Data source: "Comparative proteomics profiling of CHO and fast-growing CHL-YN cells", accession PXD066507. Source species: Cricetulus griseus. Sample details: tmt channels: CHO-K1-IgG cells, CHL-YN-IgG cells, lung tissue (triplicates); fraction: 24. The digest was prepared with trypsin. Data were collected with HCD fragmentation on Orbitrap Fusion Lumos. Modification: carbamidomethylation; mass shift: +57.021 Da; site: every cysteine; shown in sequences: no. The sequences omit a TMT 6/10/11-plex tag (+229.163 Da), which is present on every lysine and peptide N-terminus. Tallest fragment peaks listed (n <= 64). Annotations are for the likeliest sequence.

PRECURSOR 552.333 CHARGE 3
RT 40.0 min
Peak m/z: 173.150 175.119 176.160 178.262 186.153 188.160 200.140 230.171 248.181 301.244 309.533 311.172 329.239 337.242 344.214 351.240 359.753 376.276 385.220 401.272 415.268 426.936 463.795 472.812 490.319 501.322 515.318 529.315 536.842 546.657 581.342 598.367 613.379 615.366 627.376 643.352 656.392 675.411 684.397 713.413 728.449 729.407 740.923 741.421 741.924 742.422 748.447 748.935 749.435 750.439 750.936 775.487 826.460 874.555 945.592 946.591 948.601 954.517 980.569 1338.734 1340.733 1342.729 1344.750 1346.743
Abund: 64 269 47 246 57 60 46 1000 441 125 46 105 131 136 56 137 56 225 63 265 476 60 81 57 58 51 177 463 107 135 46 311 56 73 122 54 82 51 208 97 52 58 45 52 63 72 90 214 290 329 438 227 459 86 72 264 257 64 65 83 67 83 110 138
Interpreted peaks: cleaved tag (230.171), b3 2+ (415.268), b5 2+ (529.315), y7 (826.460), y5 (598.367), y1 (175.119), b8 2+ (684.397), b2 2+ (351.240), prec-NH3 3+ (546.657), b7 2+ (627.376), int(PVN) (311.172), y9 2+ (656.392), b4 2+ (463.795), y8 (954.517), y3-NH3 (385.220), y6 (729.407), b1 (344.214), y5-NH3 (581.342)
Best hit: NKQPMPVNIR
Estimated probability: 99%
Theoretical neutral mass: 1653.9754 Da | Intensity explained: 41% | Bond coverage: 8 of 9 | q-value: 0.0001 | Precursor neutral mass: 1653.977 Da